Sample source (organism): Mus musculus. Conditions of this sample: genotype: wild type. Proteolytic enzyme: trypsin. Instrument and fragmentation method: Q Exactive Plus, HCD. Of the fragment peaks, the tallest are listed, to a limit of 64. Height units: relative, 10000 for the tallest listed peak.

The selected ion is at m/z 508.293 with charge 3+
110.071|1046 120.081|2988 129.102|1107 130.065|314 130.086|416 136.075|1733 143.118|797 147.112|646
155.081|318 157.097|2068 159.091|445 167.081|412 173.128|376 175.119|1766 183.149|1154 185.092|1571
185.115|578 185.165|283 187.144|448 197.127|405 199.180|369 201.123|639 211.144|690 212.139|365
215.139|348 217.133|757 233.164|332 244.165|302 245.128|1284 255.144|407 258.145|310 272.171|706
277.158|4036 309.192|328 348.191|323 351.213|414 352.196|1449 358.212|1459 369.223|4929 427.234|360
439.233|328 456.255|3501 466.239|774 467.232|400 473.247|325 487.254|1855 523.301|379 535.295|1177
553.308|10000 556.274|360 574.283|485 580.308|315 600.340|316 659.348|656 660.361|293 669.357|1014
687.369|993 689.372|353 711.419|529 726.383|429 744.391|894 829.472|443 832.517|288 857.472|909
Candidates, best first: {"IPFLESLGLPSPPR": "98%"}
PTMs: none | Molecular formula: C72H115N17O19 | Monoisotopic mass: 1521.8555 Da | Matched intensity: 74% | Cleavages seen: 10 of 13 | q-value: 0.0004 | Source protein: Anion exchange protein (Slc4a4, E9Q8N8) | Location: 1050-1063
Peak annotations:
110.071|1046[?] 120.081|2988[imm. F] 129.102|1107[?] 130.065|314[?] 130.086|416[?] 136.075|1733[?] 143.118|797[?] 147.112|646[?]
155.081|318[?] 157.097|2068[internal PS-CO] 159.091|445[?] 167.081|412[internal PS-H2O] 173.128|376[internal SL-CO] 175.119|1766[y1+] 183.149|1154[a2+] 185.092|1571[internal PS]
185.115|578[y3++] 185.165|283[?] 187.144|448[?] 197.127|405[?] 199.180|369[?] 201.123|639[internal SL] 211.144|690[b2+] 212.139|365[?]
215.139|348[?] 217.133|757[internal PF-CO] 233.164|332[?] 244.165|302[?] 245.128|1284[internal PF] 255.144|407[y2-NH3+] 258.145|310[internal SLG] 272.171|706[y2+]
277.158|4036[y5++] 309.192|328[?] 348.191|323[?] 351.213|414[y3-H2O+] 352.196|1449[y3-NH3+] 358.212|1459[b3+] 369.223|4929[y3+] 427.234|360[?]
439.233|328[y4-NH3+] 456.255|3501[y4+] 466.239|774[?] 467.232|400[?] 473.247|325[?] 487.254|1855[internal PFLE] 523.301|379[?] 535.295|1177[y5-H2O+]
553.308|10000[y5+] 556.274|360[?] 574.283|485[internal PFLES] 580.308|315[?] 600.340|316[b5+] 659.348|656[?] 660.361|293[?] 669.357|1014[b6-H2O+]
687.369|993[b6+] 689.372|353[?] 711.419|529[?] 726.383|429[?] 744.391|894[?] 829.472|443[?] 832.517|288[?] 857.472|909[b8+]